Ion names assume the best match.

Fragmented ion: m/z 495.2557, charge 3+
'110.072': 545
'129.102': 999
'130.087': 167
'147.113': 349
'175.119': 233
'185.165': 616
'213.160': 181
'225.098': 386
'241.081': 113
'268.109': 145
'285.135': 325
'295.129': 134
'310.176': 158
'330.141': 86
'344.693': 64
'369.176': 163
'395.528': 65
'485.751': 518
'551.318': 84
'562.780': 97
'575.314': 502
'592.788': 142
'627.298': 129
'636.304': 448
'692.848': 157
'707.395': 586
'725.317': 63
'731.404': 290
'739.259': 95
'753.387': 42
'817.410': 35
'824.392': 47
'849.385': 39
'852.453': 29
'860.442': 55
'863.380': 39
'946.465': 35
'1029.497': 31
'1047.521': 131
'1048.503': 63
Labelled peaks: y2 +FE (295.129); y4 +KK (551.318); y5^2+ +H (344.693); y7 +EE (946.465); y9^2+ +HT (592.788); y9^3+ (395.528); y10^2+ +S (636.304); y11^2+ +L (692.848); b2 +VL (213.160); y8-H2O (1029.497); y10-H2O^2+ (627.298); a2 (185.165); immonium H (110.072)
Proposed sequence: VLSHTEEHKKFE - secure, 99%
Chemical formula: C66H102N18O21
Calculated mass: 1482.7467 Da
Precursor mass error: -1.0 ppm
Intensity explained: 31%
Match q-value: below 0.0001
Protein's organism: Mus musculus
Measured neutral mass: 1482.745 Da
Residues whose order the peaks leave open: H4-T5, F11-E12

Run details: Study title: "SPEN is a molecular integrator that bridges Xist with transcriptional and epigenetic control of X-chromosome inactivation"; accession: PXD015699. Origin (species): Mus musculus. Experimental condition: material: nuclear extract; extract: GFP-trap immunoprecipitate. Digestion: trypsin. Measured on Q Exactive HF-X (HCD).